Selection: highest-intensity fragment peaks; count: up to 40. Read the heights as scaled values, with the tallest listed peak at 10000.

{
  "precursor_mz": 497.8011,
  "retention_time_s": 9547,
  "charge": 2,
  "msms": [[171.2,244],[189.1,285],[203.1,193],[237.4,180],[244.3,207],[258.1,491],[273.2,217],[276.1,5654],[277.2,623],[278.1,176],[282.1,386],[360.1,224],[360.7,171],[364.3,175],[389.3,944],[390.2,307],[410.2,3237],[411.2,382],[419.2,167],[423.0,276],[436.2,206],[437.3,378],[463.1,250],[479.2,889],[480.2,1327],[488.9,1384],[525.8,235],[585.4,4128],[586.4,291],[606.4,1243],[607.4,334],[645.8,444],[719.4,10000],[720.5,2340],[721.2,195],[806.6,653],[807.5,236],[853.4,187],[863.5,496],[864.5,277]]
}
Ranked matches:
1. PAIQPVLSGL: 0.99
Chemical formula: C46H79N11O13
Mass error: +1.8 ppm
Cleavages seen: 6 of 9
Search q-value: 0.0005
Precursor neutral mass: 993.588 Da
Termini: one end was not made by the enzyme
Residues the ladder does not order: P1-I3, P5-V6
Labelled peaks:
189.1: y2
258.1: y3-H2O
276.1: y3
282.1: b3
389.3: y4
390.2: y4 isotope
410.2: b4
411.2: b4 isotope
479.2: a5
488.9: p-H2O++
585.4: y6
586.4: y6 isotope
606.4: b6
607.4: b6 isotope
719.4: b7
720.5: b7 isotope
806.6: b8
807.5: b8 isotope
863.5: b9
864.5: b9 isotope

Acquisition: Sample organism: Homo sapiens. Sample details: method: Orbitrap Fusion Lumos, chymotrypsin digest, CID. Protein digestion was performed with chymotrypsin. The experiment used CID for fragmentation. Fragment m/z values are accurate only to about 0.5.